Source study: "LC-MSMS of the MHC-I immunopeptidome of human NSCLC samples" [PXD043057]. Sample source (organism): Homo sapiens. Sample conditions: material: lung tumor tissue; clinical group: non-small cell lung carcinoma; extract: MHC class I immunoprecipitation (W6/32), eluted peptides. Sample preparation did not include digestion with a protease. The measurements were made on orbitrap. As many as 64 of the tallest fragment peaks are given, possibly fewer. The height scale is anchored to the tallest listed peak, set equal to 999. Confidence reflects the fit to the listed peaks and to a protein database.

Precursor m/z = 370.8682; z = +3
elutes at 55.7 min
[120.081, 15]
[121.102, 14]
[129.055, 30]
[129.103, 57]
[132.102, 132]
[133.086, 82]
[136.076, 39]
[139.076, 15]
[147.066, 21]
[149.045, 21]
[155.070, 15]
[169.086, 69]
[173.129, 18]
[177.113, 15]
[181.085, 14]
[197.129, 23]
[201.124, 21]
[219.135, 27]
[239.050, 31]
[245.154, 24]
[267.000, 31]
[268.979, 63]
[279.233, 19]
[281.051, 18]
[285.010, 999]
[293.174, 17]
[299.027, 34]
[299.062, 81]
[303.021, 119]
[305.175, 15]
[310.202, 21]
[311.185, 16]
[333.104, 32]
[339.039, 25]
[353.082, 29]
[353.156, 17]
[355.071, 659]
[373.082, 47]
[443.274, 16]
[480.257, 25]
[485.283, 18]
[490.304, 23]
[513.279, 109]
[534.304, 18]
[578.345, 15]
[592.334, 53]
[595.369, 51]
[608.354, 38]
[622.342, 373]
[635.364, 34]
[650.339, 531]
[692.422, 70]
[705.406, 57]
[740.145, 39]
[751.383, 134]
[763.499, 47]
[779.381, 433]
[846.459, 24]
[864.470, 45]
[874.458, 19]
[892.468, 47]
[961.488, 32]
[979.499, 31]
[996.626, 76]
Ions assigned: y1 +L (132.102), y2 +S (219.135), b5 (513.279), b6 +H (650.339), b7 +E (779.381), b8 +I (892.468), b9 +S (979.499), y2-H2O (201.124), b8-H2O (874.458), b9-H2O (961.488), a5 (485.283), a6 (622.342), a7 (751.383), a8 (864.470)
Possible identities:
1) SPRTAHEISL: 0.99
Elemental formula: C47H79N15O16
Theoretical neutral mass: 1109.5829 Da
Mass error: -0.1 ppm
Explained intensity: 37%
Cleavages seen: 5 of 9
Protein match: Nuclear receptor corepressor 1 (NCOR1, O75376)
Residues: 1234-1243
Protein's organism: Homo sapiens
Neutral mass: 1109.583 Da